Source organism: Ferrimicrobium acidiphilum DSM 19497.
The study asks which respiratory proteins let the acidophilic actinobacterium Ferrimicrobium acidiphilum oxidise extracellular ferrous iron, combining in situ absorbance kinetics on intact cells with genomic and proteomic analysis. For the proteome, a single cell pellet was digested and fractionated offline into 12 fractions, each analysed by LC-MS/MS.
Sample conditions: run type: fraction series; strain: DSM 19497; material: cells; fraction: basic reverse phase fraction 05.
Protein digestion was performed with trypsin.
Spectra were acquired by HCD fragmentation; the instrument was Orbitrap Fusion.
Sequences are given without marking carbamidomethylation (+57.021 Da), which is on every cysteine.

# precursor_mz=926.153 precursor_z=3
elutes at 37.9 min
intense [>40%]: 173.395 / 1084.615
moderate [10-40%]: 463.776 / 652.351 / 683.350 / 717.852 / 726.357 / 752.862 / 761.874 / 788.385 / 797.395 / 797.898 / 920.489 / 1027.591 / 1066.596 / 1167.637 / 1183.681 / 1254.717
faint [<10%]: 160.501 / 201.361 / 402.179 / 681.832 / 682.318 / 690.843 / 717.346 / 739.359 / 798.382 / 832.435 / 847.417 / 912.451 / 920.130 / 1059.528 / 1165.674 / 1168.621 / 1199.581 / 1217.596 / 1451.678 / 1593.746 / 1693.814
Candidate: TYHPAITQFGTYAAAVGTPAVNVGLTR (very likely)
Modifications: none; Matched intensity: 75%; Cleavages seen: 12 of 26; From protein: Cytochrome c-type biogenesis protein CcmF (ccmF, A0A0D8FSX0); Protein's organism: Ferrimicrobium acidiphilum; Order not shown by the fragments: T1-H3, P4-I6, T7-Q8, G10-T11, P19-R27
Marked peaks:
ion	m/z
y9^2	463.776
y10	1027.591
y11	1084.615
y12	1183.681
y13	1254.717
b3	402.179
b6	683.350
b8	912.451
b9	1059.528
b11	1217.596
b12^2	690.843
b13	1451.678
b13^2	726.357
b14^2	761.874
b15^2	797.395
y11-18	1066.596
y12-18	1165.674
b11-18	1199.581
b12-18^2	681.832
b12-17^2	682.318
b13-18^2	717.346
b13-17^2	717.852
b14-18^2	752.862
b15-18^2	788.385
precursor-17^3	920.489
b15^2+i	797.898